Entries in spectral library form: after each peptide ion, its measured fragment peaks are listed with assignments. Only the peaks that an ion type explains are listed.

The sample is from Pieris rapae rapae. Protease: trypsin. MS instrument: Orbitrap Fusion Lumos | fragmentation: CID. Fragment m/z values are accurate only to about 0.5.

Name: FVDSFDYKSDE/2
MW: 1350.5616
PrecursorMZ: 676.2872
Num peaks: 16
247.10 16 b2
362.06 7 b3
478.12 9 y4
578.05 6 b5-H2O
596.11 6 b5
641.21 100 y5
666.91 51 parent-H2O^2
711.14 7 b6
756.14 15 y6
757.07 5 y6 M+1
903.21 13 y7
990.22 13 y8
1002.44 5 b8
1087.35 4 y9-H2O
1105.23 44 y9
1106.22 28 y9 M+1
Match probability: 0.99